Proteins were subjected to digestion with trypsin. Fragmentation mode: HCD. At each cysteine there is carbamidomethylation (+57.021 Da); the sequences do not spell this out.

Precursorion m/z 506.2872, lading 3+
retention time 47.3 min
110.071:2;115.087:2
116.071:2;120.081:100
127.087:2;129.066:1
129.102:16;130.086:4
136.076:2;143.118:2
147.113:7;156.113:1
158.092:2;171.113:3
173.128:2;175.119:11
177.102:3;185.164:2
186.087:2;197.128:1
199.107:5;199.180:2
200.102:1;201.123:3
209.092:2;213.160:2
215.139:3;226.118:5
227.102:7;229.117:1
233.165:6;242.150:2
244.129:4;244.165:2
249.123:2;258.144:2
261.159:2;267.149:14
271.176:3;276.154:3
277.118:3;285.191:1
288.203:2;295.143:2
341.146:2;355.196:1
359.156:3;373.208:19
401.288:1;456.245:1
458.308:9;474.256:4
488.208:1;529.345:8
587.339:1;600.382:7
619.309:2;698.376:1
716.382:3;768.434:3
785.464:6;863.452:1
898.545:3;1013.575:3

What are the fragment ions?
120.081 = Imm-F, 129.066 = int AG, 143.118 = int IG-CO, 158.092 = y1-NH3, 171.113 = int IG, 175.119 = y1, 186.087 = int GQ, 200.102 = int QA, 201.123 = int DI-CO, 229.117 = int DI, 233.165 = a2, 242.150 = int AGL, 244.129 = b4-NH3 2+, 261.159 = b2, 271.176 = y2-NH3, 288.203 = y2, 359.156 = int DKD, 401.288 = y3, 458.308 = y4, 529.345 = y5, 600.382 = y6, 619.309 = b5, 768.434 = y8-NH3, 785.464 = y8, 898.545 = y9, 1013.575 = y10

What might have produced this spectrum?
1. IFDKDIGQAAGLLR (confidence 0.99)
Probably co-isolated: FFELTPEK, 2+, precursor 505.76. Ions: 147.113 = y1, 276.154 = y2, 295.143 = b2, 373.208 = y3, 474.256 = y4, 587.339 = y5, 716.382 = y6, 863.452 = y7